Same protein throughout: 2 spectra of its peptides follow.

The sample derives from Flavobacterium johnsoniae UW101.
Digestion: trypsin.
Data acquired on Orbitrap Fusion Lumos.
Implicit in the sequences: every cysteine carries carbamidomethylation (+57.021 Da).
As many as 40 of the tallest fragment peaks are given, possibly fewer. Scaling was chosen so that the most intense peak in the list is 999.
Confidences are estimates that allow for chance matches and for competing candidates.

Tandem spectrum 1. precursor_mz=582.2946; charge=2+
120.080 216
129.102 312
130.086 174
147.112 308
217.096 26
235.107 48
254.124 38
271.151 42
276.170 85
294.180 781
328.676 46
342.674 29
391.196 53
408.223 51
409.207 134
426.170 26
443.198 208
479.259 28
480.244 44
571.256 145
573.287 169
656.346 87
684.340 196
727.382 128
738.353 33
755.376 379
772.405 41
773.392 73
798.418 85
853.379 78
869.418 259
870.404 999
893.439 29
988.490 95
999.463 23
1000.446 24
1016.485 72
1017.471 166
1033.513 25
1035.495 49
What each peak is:
| m/z | ion |
|---|---|
| 147.11 | y1 +K |
| 294.18 | y2 +F |
| 409.21 | y3 +N(+0.98) |
| 480.24 | y4 +A |
| 893.44 | y8 |
| 271.15 | b2 +NR |
| 443.20 | b4 +GD |
| 571.26 | b5 +Q |
| 684.34 | b6 +L |
| 342.67 | b6^2+ |
| 755.38 | b7 +A |
| 870.40 | b8 +N(+0.98) |
| 1017.47 | b9 +F |
| 129.10 | y1-H2O |
| 130.09 | y1-NH3 |
| 276.17 | y2-H2O |
| 391.20 | y3-H2O |
| 254.12 | b2-NH3 |
| 426.17 | b4-NH3 |
| 738.35 | b7-NH3 |
| 853.38 | b8-NH3 |
| 999.46 | b9-H2O |
| 1000.45 | b9-NH3 |
| 656.35 | a6 |
| 727.38 | a7 |
| 573.29 | prec-H2O^2+ |
| 120.08 | imm F |
Candidate peptides:
- NRGDQLAN(+0.98)FK - 99%

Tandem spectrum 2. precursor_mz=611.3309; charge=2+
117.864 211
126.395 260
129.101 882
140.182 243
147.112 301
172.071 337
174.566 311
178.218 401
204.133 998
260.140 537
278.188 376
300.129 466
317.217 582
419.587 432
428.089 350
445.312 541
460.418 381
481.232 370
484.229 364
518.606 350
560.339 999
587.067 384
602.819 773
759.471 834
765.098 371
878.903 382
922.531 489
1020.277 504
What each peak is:
| m/z | ion |
|---|---|
| 147.11 | y1 +K |
| 204.13 | y2 +G |
| 317.22 | y3 +I |
| 445.31 | y4 +K |
| 560.34 | y5 +N(+0.98) |
| 759.47 | y7 +AK |
| 922.53 | y8 +Y |
| 172.07 | b2 +GN |
| 300.13 | b3 +Q |
| 129.10 | y1-H2O |
| 602.82 | prec-NH3^2+ |
Candidate peptides:
- GNQYAKN(+0.98)KIGK - 98%

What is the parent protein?
GldJ (gldJ, A5FJM9).

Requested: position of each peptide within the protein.
NRGDQLANFK (310-319), GNQYAKNKIGK (383-393).

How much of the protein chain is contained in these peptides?
21 of 561 residues covered (4%).